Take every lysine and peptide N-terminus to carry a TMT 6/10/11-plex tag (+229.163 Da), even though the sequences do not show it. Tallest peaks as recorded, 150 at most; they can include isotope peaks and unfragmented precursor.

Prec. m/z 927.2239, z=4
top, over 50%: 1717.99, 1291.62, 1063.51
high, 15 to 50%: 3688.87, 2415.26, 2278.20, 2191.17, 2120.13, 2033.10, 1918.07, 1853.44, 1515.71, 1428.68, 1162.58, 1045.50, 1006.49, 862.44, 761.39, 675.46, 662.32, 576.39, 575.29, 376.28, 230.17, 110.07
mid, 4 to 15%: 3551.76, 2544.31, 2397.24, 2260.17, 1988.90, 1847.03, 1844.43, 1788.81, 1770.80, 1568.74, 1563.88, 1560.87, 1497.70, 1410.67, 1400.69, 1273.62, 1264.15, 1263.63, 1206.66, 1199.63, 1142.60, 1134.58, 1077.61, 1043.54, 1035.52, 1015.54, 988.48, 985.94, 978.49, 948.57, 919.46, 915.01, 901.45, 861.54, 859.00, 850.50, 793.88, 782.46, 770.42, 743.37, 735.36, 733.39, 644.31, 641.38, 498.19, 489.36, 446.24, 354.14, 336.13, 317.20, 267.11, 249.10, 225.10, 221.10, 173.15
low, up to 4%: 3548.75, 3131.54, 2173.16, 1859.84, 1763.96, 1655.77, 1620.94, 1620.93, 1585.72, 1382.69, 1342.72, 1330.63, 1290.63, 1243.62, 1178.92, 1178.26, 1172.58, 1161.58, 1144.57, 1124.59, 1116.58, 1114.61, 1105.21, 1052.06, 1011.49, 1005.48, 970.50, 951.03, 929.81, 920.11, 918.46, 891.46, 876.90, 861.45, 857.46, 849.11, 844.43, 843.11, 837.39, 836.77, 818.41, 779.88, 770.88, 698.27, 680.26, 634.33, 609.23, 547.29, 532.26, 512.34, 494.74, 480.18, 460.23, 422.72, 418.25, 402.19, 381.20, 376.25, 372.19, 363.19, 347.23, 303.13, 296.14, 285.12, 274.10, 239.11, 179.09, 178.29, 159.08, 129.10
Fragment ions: y1 at 376.28, y2 at 489.36, y3 at 576.39, y4 at 675.46, y5 at 861.54, y6 at 948.57, y7 at 1077.61, y8 at 1206.66, y9²⁺ at 782.46, y10 at 1620.94, y11 at 1717.99, y12 at 1847.03, y13 at 1918.07, y14 at 2033.10, y15 at 2120.13, y16 at 2191.17, y17 at 2278.20, y18 at 2415.26, y19 at 2544.31, y22³⁺ at 929.81, b1 at 317.20, b2 at 446.24, b3 at 575.29, b4 at 662.32, b5 at 761.39, b6 at 862.44, b7 at 919.46, b8 at 1006.49, b9 at 1063.51, b10 at 1162.58, b11 at 1291.62, b12 at 1428.68, b13 at 1515.71, b14²⁺ at 793.88, b15²⁺ at 837.39, b16 at 1788.81, b17 at 1859.84, b18 at 1988.90, b23³⁺ at 920.11, y11-H2O²⁺ at 850.50, y12-H2O²⁺ at 915.01, y13-NH3²⁺ at 951.03, y15-NH3²⁺ at 1052.06, y16-H2O at 2173.16, y17-H2O at 2260.17, y18-H2O at 2397.24, b4-H2O at 644.31, b5-H2O at 743.37, b6-H2O at 844.43, b7-H2O at 901.45, b8-H2O at 988.48, b9-H2O at 1045.50, b10-H2O at 1144.57, b11-H2O at 1273.62, b12-H2O at 1410.67, b13-H2O at 1497.70, b14-H2O at 1568.74, b15-H2O at 1655.77, b16-H2O at 1770.80, b18-H2O²⁺ at 985.94, a2 at 418.25, a3 at 547.29, a4 at 634.33, a5 at 733.39, a7 at 891.46, a8 at 978.49, a9 at 1035.52, a10 at 1134.58, a11 at 1263.63, a12 at 1400.69, parent²⁺ at 1853.44, internal TG at 159.08, internal HS at 225.10, internal EH-CO at 239.11, internal EH-H2O at 249.10, internal EH at 267.11, internal ASD at 274.10, internal HSA at 296.14, internal TGSG at 303.13, internal EHS-H2O at 336.13, internal EHS at 354.14, internal PGK at 512.34, internal EPGK at 641.38, internal PGKEE at 770.42, internal PGKEES at 857.46, Imm-H at 110.07, intact tag at 230.17
Candidate: SEESVTGSGVEHSASDAEPGKEESWVSIK
Match confidence: 99%
Modifications: only the fixed ones
Elemental formula: C150[13C]12H256N37[15N]3O58
Mass error: +1.1 ppm
Bond coverage: 28 of 28
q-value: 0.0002

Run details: Biological source: Canis lupus familiaris. Experimental condition: strain: MDCK-II. Proteins were cut into peptides with trypsin. MS/MS acquired on Orbitrap Fusion Lumos.